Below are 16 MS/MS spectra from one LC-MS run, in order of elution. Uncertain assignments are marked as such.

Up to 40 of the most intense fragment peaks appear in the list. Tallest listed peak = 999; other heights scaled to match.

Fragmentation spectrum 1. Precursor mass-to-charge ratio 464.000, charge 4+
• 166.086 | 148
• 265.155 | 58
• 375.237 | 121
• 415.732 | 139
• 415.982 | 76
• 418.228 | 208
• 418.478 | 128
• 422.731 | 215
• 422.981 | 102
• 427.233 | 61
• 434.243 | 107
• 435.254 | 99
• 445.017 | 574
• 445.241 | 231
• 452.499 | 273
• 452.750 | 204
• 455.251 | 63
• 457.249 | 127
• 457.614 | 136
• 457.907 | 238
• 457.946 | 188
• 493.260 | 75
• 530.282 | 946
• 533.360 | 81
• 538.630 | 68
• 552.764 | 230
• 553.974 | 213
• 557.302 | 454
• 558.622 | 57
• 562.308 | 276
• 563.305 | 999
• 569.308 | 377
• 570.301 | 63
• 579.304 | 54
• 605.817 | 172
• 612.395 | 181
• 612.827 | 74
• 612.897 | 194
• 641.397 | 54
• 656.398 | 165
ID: GRRLATC(cam)SSDRTVKVF - 60%
Marked peaks: y1 = 166.086; y2 = 265.155; y6 2+ = 375.237; b10 2+ = 552.764; b14 3+ = 530.282; b15 3+ = 563.305

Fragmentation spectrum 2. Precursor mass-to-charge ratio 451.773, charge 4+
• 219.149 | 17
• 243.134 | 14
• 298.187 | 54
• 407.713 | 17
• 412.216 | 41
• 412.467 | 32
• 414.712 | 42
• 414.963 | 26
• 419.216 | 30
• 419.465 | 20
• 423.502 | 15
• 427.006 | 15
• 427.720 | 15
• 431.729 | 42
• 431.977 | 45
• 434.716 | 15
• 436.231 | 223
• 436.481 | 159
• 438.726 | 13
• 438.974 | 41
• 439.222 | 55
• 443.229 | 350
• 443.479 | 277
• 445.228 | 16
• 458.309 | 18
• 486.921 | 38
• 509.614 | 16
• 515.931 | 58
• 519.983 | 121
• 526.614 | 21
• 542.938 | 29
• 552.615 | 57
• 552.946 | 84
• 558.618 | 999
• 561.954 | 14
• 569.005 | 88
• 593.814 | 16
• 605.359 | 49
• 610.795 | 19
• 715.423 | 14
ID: VFKQGLAKSIHHARVL - 90%
Elemental formula: C83H138N26O19
Explained intensity: 12%
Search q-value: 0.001
Order not fixed by the main ion series: Q4-H11, A13-L16
Marked peaks: y4 = 458.309; y5 2+ = 298.187; y13 2+ = 715.423; y14 3+ = 519.983; y15 3+ = 569.005; y15 4+ = 427.006; b11 2+ = 605.359; a2 = 219.149

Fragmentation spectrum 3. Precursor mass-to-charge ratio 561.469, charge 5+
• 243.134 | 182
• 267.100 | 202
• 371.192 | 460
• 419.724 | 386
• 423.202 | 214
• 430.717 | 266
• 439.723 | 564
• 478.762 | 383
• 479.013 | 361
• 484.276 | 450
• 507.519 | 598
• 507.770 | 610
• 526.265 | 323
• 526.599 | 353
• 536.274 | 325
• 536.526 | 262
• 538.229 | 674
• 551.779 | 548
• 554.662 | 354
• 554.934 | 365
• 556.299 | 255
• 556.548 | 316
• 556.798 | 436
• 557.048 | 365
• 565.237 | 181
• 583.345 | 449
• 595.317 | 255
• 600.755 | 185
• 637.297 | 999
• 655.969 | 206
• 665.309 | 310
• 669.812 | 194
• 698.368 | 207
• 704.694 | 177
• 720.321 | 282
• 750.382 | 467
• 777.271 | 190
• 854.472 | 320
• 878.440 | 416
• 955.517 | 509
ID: KEC(cam)EDDDKKKFQDLADKDKERY - 60%
Marked peaks: y4 = 595.317; y6 2+ = 419.724; b6 = 777.271; b16 3+ = 655.969

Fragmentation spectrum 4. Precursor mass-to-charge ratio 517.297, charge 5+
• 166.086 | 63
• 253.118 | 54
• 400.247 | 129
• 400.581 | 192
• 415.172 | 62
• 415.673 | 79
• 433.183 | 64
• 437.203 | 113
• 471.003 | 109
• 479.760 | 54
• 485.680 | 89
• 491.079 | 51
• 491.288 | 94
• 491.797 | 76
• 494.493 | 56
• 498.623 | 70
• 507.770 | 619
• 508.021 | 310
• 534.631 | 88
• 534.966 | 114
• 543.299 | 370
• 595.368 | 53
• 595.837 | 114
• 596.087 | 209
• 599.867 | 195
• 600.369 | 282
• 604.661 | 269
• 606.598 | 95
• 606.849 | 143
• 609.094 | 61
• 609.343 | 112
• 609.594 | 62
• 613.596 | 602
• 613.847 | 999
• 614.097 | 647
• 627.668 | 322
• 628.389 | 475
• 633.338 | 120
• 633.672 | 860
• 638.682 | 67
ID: DKKRVKPEIHVYPADHPKAVAAL - 35%; or VPLPQQRPAAVAAEEPQAKRQKVA - 10%
More than one sequence is compatible with the scan.
Marked peaks (top candidate): y15 3+ = 534.631; b8 2+ = 491.288; b12 3+ = 498.623; b16 3+ = 638.682; y15 3+ 13C = 534.966

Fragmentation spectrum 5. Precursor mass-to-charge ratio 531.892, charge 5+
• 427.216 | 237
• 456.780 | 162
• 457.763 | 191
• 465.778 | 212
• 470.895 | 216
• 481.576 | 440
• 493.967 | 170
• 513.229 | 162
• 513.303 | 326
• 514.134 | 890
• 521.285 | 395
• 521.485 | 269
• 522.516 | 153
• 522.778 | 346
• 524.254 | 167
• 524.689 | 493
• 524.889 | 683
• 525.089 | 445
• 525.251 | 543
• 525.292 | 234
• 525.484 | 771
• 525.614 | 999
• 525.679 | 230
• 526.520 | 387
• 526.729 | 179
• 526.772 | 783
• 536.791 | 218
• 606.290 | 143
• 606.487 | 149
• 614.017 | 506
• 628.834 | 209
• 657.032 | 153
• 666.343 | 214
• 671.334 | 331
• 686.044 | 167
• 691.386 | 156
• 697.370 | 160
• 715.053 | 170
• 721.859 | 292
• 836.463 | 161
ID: KAEAISSENM(ox)VLNEKGEKVPLPKK - 60%
Marked peaks: y13 3+ = 493.967; y16 3+ = 614.017; y17 3+ = 657.032; y18 3+ = 686.044; y19 3+ = 715.053; b5 = 513.303

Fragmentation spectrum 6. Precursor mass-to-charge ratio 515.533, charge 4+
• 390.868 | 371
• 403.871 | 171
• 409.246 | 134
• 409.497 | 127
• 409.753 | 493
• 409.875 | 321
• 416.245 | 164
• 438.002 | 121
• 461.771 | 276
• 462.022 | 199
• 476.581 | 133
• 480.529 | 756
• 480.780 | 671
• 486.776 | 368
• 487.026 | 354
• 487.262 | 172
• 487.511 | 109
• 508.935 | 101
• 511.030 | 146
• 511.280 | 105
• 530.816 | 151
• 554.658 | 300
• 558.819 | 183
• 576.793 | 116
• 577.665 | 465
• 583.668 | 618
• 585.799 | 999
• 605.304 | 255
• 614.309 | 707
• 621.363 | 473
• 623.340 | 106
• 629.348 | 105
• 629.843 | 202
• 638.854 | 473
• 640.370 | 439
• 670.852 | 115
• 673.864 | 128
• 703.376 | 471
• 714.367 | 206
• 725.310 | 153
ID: DARLKETEAQRTGIMARL - 60%
Marked peaks: y10 2+ = 558.819; y11 2+ = 623.340; y12 2+ = 673.864; y17 4+ = 486.776; prec-H2O 4+ = 511.030; prec-NH3 4+ = 511.280; y17 4+ 13C = 487.026

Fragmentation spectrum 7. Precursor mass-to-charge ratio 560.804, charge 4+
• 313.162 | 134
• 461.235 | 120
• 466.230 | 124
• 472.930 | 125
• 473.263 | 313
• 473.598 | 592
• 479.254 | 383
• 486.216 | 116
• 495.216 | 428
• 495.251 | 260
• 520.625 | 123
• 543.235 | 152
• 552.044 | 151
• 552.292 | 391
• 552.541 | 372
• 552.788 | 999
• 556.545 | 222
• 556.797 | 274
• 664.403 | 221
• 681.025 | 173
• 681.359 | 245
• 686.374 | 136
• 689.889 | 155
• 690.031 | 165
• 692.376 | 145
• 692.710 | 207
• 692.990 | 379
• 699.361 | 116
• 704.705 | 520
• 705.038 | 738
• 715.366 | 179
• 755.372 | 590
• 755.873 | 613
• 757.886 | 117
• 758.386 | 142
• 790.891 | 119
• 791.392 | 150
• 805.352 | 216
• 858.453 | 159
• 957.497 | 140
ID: KATSVGVKETEANNFLEKKF - 90%
Elemental formula: C100H162N26O32
Explained intensity: 27%
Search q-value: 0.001
Protein match: Proteasome subunit alpha type (CHLRE_17g705400v5, A8IRE2)
Protein positions: 163-182
Species: Chlamydomonas reinhardtii
Order not fixed by the main ion series: T3-N14, L16-K19
Marked peaks: y5 = 664.403; y18 3+ = 681.025; y19 3+ = 704.705; b14 2+ = 715.366; b19 3+ = 692.376; b11-H2O 2+ = 556.797; prec-NH3 4+ = 556.545; y18 3+ 13C = 681.359; b19 3+ 13C = 692.710; y19 3+ 13C = 705.038

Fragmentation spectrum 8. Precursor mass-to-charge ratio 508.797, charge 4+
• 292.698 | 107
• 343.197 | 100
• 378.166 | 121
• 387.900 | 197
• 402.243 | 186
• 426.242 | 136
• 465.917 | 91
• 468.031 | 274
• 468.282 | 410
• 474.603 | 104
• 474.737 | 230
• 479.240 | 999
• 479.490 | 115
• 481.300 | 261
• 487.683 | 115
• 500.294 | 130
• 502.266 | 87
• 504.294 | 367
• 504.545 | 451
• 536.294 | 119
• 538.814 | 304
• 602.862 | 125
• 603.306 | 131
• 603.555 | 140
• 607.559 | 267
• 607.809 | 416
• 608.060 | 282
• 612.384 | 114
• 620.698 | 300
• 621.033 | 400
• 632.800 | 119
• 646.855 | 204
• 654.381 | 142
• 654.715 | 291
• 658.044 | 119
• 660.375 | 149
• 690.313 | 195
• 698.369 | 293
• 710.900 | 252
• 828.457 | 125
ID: ATARLVTDKDLQLIRRY - 90%
Elemental formula: C89H154N28O26
Explained intensity: 40%
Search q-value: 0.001
Protein match: V-type proton ATPase subunit H (CHLRE_01g027800v5, A8HQ97)
Protein positions: 32-48
Species: Chlamydomonas reinhardtii
Order not fixed by the main ion series: A3-V6, L11-Y17
Marked peaks: y7 2+ = 481.300; y8 2+ = 538.814; y9 2+ = 602.862; y9 3+ = 402.243; y10 2+ = 660.375; y11 2+ = 710.900; y15 3+ = 620.698; y16 3+ = 654.381; b6 = 612.384; b8 = 828.457; b10 2+ = 536.294; prec-H2O 4+ = 504.294; prec-NH3 4+ = 504.545; y15 3+ 13C = 621.033; y16 3+ 13C = 654.715

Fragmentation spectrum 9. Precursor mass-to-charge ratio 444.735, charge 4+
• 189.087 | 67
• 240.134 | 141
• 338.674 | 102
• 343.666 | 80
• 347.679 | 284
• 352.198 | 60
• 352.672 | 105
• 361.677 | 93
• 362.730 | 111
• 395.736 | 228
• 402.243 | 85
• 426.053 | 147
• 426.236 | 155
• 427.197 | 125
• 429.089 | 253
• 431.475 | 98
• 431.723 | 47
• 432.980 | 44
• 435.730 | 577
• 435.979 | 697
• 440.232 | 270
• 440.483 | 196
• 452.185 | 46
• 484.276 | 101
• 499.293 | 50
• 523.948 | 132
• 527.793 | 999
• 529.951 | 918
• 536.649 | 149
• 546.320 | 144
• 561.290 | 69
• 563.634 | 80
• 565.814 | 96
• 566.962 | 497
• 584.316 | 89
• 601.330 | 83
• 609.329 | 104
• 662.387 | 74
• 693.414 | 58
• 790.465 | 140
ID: STGKNSFSGLARRTFF - 90%
Elemental formula: C79H122N24O23
Explained intensity: 38%
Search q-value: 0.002
Protein match: Fe-assimilating protein 1 (h43, Q9LD42)
Protein positions: 66-81
Species: Chlamydomonas reinhardtii
Order not fixed by the main ion series: G3-S6, G9-F16
Marked peaks: y8 2+ = 484.276; y9 2+ = 527.793; y9 3+ = 352.198; y10 2+ = 601.330; y14 3+ = 529.951; y15 3+ = 563.634; b2 = 189.087; b7 2+ = 361.677; b7-H2O 2+ = 352.672; prec-H2O 4+ = 440.232; prec-NH3 4+ = 440.483

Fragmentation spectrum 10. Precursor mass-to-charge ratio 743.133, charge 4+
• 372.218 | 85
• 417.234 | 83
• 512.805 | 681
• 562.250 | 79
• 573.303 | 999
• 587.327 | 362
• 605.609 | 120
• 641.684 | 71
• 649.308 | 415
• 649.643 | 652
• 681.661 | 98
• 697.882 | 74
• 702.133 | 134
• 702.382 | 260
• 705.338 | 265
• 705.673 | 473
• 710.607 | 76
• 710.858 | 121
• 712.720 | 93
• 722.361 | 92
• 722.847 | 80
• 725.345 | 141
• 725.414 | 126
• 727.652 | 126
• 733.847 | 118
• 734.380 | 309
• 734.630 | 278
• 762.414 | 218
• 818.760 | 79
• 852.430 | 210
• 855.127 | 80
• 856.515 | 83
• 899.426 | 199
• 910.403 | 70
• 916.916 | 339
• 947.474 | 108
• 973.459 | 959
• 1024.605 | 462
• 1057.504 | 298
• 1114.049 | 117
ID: KPM(ox)C(cam)M(ox)VPASRVPQC(cam)SALPAIPKTPSTL - 60%
Marked peaks: y4 = 417.234; y7 2+ = 372.218; y8 = 856.515; y10 = 1024.605; y10 2+ = 512.805; b16 2+ = 916.916; b17 2+ = 973.459; b17 3+ = 649.308; b18 3+ = 681.661; b19 2+ = 1057.504; b19 3+ = 705.338; b20 2+ = 1114.049; y7-H2O = 725.414; b17 3+ 13C = 649.643; b19 3+ 13C = 705.673

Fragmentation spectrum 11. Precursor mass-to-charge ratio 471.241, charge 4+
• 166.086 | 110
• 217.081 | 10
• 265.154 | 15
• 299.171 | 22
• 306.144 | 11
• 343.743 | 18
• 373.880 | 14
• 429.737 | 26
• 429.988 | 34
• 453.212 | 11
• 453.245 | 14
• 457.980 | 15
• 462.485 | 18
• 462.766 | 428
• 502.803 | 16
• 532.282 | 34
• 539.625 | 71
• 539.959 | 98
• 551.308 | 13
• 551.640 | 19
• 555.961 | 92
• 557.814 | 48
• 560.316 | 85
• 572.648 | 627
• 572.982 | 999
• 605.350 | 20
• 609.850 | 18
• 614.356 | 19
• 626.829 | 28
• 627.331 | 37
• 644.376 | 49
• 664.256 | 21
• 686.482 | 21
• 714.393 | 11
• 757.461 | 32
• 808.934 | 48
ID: DTANDFVDGALAGGKKRF - 90%
Elemental formula: C82H128N24O27
Explained intensity: 13%
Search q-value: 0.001
Protein match: Prostaglandin E synthase 2 (CHLRE_07g319100v5, A0A2K3DIW8)
Protein positions: 323-340
Species: Chlamydomonas reinhardtii
Order not fixed by the main ion series: D1-T2, N4-F6, G9-R17
Marked peaks: y1 = 166.086; y10 2+ = 502.803; y11 2+ = 560.316; y11 3+ = 373.880; y12 2+ = 609.850; y15 3+ = 532.282; y16 3+ = 555.961; b2 = 217.081; b6 = 664.256; y11-H2O 2+ = 551.308

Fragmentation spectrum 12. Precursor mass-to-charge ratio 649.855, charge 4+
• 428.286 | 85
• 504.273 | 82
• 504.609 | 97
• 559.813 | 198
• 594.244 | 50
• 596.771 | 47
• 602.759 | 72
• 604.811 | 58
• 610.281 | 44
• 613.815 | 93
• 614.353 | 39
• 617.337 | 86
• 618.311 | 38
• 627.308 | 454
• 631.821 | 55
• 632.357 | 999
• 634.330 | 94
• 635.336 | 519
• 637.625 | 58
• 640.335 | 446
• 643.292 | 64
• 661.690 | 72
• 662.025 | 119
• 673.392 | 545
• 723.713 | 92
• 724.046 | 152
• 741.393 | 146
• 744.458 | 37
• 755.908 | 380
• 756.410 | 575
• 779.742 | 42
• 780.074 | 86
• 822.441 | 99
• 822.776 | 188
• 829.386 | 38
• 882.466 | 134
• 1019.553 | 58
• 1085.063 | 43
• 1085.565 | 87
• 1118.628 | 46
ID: KKLGIAPIVM(ox)SAGELESGNAGEPAKL - 45%
Marked peaks: y4 = 428.286; y6 = 614.353; y22 2+ = 1085.565; b20 3+ = 661.690; b22 2+ = 1085.063; b22 3+ = 723.713; b24 3+ = 779.742; b25 3+ = 822.441; b20 3+ 13C = 662.025; b22 3+ 13C = 724.046; b24 3+ 13C = 780.074; b25 3+ 13C = 822.776

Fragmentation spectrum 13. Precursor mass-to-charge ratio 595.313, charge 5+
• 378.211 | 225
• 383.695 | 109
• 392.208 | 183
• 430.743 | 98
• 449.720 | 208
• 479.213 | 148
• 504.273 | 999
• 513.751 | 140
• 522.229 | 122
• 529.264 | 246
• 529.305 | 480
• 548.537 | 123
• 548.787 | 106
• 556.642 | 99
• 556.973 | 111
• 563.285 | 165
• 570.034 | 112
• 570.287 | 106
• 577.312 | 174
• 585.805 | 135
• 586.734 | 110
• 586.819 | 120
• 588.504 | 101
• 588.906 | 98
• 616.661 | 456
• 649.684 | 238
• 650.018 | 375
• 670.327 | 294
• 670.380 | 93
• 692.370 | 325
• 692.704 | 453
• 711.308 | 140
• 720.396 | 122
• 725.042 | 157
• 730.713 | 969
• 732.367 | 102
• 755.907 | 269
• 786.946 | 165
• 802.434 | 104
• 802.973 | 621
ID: DGRVAGNIDQVNQILEVGSRQEGARKY - 60%
Marked peaks: y8 2+ = 504.273; y16 3+ = 616.661; y17 3+ = 649.684; y18 3+ = 692.370; y19 3+ = 730.713; b7 = 670.327; b8 2+ = 392.208; b9 2+ = 449.720; b10 2+ = 513.751; b11 2+ = 563.285; y5-NH3 = 577.312; b8-NH3 2+ = 383.695; b14-NH3 2+ = 732.367; y17 3+ 13C = 650.018; y18 3+ 13C = 692.704

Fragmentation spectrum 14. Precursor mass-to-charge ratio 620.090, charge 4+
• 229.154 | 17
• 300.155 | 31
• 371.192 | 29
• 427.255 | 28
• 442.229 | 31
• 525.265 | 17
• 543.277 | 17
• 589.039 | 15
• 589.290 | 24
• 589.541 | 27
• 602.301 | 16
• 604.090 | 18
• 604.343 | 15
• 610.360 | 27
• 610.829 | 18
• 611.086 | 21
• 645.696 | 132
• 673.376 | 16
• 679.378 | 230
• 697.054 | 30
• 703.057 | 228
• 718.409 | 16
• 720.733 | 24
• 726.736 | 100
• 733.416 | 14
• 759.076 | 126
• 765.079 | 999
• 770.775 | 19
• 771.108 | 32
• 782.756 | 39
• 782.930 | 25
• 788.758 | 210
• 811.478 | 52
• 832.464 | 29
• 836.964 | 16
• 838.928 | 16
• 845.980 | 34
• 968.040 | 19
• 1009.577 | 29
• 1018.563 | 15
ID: IADAATGTLVEIM(ox)PKSGGKLRSVF - 90%
Elemental formula: C109H185N29O34S
Explained intensity: 77%
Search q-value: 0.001
Order not fixed by the main ion series: G7-L9, I12-F24
Marked peaks: y13 2+ = 718.409; y14 2+ = 782.930; y15 2+ = 832.464; y18 2+ = 968.040; y18 3+ = 645.696; y19 2+ = 1018.563; y19 3+ = 679.378; y20 3+ = 703.057; y21 3+ = 726.736; y22 3+ = 765.079; y23 3+ = 788.758; b3 = 300.155; b4 = 371.192; b5 = 442.229; b6 = 543.277; y5-NH3 = 604.343; b6-H2O = 525.265; prec-CH4SO 4+ = 604.090

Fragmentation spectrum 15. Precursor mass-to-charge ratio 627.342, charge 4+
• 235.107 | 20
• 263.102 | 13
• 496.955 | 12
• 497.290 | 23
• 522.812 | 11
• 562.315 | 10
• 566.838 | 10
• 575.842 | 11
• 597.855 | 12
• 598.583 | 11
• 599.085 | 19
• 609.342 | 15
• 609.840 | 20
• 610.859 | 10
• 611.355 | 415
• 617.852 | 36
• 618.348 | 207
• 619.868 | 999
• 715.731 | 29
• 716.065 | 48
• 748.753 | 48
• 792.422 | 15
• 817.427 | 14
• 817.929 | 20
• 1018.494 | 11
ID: DFVSQRVADLSRMKTAIDNVKL - 60%
Marked peaks: y13 3+ = 496.955; y19 3+ = 715.731; y20 3+ = 748.753; y21 4+ = 598.583; b2 = 263.102; b9 = 1018.494; b14 2+ = 817.427; b21 3+ = 792.422; a2 = 235.107; y19 3+ 13C = 716.065; b14 2+ 13C = 817.929

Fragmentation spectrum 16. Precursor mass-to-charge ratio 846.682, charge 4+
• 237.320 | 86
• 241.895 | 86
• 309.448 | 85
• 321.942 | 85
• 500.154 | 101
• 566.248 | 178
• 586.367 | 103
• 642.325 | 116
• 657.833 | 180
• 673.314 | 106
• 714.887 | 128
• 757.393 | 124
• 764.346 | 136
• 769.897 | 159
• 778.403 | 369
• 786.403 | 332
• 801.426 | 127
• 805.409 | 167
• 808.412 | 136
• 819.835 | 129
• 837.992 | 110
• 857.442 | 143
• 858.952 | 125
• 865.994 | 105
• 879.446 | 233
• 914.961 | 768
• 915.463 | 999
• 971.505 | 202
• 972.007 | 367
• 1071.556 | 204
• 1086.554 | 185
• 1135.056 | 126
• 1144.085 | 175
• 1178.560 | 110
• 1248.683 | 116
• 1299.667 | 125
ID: KESNDVIAQLDTQIAAANAVLDEAKAKADSHF - 90%
Elemental formula: C145H235N41O52
Explained intensity: 63%
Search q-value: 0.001
Protein match: Uncharacterized protein (CHLRE_11g478800v5, A0A2K3D8I4)
Protein positions: 212-243
Species: Chlamydomonas reinhardtii
Order not fixed by the main ion series: K1-V6, Q9-T12, N18-F32
Marked peaks: y15 2+ = 808.412; y17 2+ = 879.446; y18 2+ = 914.961; y19 2+ = 971.505; y25 2+ = 1299.667; b6 = 673.314; b7 = 786.403; b8 = 857.442; b12 2+ = 657.833; b14 2+ = 778.403; y22-NH3 2+ = 1135.056; b14-NH3 2+ = 769.897; b15-NH3 2+ = 805.409; y18 2+ 13C = 915.463; y19 2+ 13C = 972.007

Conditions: Biological source: Chlamydomonas reinhardtii. Experimental condition: run type: fraction series; strain: UTEX 90; material: whole-cell native extract; treatment: DSSO crosslinking (0.5 mM, 1 hour); extract: size exclusion chromatography fraction of native extract; fraction: SEC fraction 15. The digesting enzyme was chymotrypsin. MS2 spectra: CID, acquired on Orbitrap Fusion Lumos.